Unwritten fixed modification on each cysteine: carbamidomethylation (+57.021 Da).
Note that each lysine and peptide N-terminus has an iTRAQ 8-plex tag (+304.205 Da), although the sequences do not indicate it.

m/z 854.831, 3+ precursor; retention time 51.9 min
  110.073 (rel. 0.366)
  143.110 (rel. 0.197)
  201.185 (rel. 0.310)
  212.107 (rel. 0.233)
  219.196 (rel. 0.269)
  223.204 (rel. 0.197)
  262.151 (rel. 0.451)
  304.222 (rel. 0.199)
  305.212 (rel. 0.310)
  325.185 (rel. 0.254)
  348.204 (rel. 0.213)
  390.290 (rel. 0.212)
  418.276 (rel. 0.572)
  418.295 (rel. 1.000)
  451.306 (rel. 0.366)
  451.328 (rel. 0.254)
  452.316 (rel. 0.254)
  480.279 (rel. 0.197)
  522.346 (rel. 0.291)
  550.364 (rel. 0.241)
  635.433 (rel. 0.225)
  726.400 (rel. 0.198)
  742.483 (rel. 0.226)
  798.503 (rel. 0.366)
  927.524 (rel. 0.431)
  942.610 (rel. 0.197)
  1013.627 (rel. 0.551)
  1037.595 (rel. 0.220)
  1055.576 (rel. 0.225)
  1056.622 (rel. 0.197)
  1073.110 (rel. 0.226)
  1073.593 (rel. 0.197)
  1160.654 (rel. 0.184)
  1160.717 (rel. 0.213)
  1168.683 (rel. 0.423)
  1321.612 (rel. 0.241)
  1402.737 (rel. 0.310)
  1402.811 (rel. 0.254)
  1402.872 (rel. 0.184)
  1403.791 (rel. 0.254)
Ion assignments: 451.328 = y1, 798.503 = y4, 1168.683 = y7, 1402.811 = y9, 1073.110 = y16++, 418.295 = b1, 742.483 = b4, 942.610 = b6, 1013.627 = b7, 1160.717 = b8, 1037.595 = y6-H2O, 348.204 = PHL internal, 110.073 = imm(H), 305.212 = intact tag
Best match: IPNILSAFPHLQEFTVK 90%
Mods: only the fixed ones
Intensity explained: 41%
Residues whose order the peaks leave open: P2-I4, L5-S6, P9-H10, L11-E13, F14-V16

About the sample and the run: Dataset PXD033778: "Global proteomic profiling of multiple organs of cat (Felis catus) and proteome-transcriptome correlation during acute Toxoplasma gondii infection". Species of origin: Felis catus. Recorded for this sample: time: 7 days post-infection. The protease used was trypsin. Data acquired on TripleTOF 5600.